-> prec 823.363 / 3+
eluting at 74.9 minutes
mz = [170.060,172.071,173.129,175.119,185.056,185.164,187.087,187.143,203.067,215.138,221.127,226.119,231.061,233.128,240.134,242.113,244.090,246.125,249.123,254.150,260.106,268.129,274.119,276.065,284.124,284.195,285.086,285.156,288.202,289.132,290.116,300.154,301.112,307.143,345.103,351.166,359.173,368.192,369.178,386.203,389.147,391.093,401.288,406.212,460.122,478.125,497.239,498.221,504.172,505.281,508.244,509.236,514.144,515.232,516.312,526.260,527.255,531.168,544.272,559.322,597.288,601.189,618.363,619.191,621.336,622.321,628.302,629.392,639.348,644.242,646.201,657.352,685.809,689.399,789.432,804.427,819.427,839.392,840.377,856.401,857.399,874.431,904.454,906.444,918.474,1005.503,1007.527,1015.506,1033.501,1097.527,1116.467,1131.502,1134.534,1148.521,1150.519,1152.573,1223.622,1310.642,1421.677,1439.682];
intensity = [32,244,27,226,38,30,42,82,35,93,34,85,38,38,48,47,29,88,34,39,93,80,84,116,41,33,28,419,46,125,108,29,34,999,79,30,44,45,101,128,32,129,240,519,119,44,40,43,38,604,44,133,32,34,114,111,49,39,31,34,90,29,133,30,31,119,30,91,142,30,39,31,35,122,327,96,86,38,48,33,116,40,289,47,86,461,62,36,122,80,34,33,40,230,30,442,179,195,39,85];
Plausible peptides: {"NGLTGTIC[+57.0215]DDSWDDNDAIVVC[+57.0215]K": "99%"}
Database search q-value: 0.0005
Protein's organism: Dreissena polymorpha
Neutral mass: 2467.067 Da
Labelled peaks:
mz,ion
307.14,y2
406.21,y3
505.28,y4
618.36,y5
689.40,y6
804.43,y7
918.47,y8
1033.50,y9
1148.52,y10
172.07,b2
285.16,b3
386.20,b4
544.27,b6
657.35,b7
289.13,y2-H2O
290.12,y2-NH3
508.24,y9-H2O²⁺
1131.50,y10-NH3
268.13,b3-NH3
368.19,b4-H2O
369.18,b4-NH3
526.26,b6-H2O
639.35,b7-H2O
1116.47,b11-H2O
185.06,internal DS-H2O
187.14,internal LT-CO
203.07,internal DS
215.14,internal LT
231.06,internal DD
246.13,internal IC[+57.0215]-CO
260.11,internal VC[+57.0215]
274.12,internal IC[+57.0215]
276.07,internal C[+57.0215]D
284.20,internal AIV
300.15,internal DAI
301.11,internal NDA
345.10,internal DDN
359.17,internal VVC[+57.0215]
389.15,internal IC[+57.0215]D
391.09,internal C[+57.0215]DD
478.13,internal C[+57.0215]DDS
504.17,internal IC[+57.0215]DD

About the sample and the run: Organism of origin: Dreissena polymorpha. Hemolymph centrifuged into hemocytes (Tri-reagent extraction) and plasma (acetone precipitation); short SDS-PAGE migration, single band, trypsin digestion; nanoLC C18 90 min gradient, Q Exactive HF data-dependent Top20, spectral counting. Protein digestion was performed with trypsin. The mass spectrometer used for acquisition was Q Exactive HF.